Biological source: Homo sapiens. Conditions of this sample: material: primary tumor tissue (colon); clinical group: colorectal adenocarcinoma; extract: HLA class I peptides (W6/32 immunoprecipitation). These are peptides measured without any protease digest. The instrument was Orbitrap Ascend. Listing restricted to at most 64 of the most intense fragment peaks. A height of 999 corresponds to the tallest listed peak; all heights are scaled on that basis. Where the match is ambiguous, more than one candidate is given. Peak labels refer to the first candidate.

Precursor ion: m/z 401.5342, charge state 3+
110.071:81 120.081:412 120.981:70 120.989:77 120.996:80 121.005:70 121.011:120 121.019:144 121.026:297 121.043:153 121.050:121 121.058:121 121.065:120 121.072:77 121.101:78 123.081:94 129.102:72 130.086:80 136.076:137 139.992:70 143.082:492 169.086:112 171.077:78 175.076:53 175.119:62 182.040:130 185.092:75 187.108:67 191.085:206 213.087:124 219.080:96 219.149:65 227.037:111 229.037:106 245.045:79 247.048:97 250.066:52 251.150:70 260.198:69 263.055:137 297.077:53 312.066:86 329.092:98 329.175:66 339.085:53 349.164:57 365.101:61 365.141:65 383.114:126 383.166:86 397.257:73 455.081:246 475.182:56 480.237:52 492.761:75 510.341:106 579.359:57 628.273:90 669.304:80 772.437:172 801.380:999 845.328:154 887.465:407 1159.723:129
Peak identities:
y(2) +LK 260.198
y(3) +H 397.257
y(4) +L 510.341
y(6) +FD 772.437
y(7) +D 887.465
y(8)++ +P 492.761
b(2) +SM 219.080
y(1)-H2O 129.102
y(1)-NH3 130.086
a(2) 191.085
internal-PDFD 475.182
Imm-H 110.071
Imm-F 120.081
Proposed sequence: SMPDFDLHLK
Probability correct: 0.99
Modified residues: none
Elemental formula: C54H83N13O16S
Precursor mass error: +0.5 ppm
Matched intensity: 23%
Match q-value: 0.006
Source protein: Neuroblast differentiation-associated protein AHNAK (AHNAK, Q09666)
Organism: Homo sapiens
Precursor neutral mass: 1201.581 Da
Stretches of unproven order: S1-M2, F5-D6, L9-K10